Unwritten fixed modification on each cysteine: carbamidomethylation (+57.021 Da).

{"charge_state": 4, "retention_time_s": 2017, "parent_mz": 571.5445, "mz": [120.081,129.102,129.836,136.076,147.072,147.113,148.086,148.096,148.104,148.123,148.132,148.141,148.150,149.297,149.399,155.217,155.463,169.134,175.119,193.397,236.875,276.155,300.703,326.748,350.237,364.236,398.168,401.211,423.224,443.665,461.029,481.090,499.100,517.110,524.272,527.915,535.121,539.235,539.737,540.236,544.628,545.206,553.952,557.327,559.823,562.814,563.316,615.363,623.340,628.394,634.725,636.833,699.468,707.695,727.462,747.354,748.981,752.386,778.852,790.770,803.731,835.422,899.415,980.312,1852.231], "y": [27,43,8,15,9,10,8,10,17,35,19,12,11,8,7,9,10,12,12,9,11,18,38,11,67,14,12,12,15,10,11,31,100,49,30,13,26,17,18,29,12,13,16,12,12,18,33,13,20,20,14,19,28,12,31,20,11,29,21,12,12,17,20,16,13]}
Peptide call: FKRPVVPGDQM[Oxidation]IM[Oxidation]EVTFEK
Probability correct: 99%
Chemical formula: C102H163N25O30S2
Calculated monoisotopic mass: 2282.1439 Da
Mass error: +2.2 ppm
Matched intensity: 31%
Cleavages seen: 10 of 18
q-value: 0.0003
From protein: 3-hydroxyacyl-[acyl-carrier-protein] dehydratase FabZ (fabZ, P0A6Q8)
Order taken from the database: F1-V5, P7-Q10, M11-I12
Ion assignments: 129.102: y1-H2O, 727.462: b6, 524.272: y4, 752.386: y6, 699.468: a6, 120.081: F immonium, 778.852: y13 2+, 623.340: y5, 899.415: y7, 628.394: b5, 562.814: b10 2+, 276.155: y2, 835.422: y7-CH4SO, 423.224: y3, 364.236: b6 2+, 545.206: int. PGDQM[Oxidation], 398.168: int. PGDQ, 147.113: y1

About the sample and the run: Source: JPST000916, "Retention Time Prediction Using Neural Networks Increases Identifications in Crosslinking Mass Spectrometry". Taxon: Escherichia coli. The sample: material: Fanconi anaemia monoubiquitin ligase complex; extract: SCX fractionation; fraction: SCX 25 to 28. The digestion used trypsin. MS used: Q Exactive.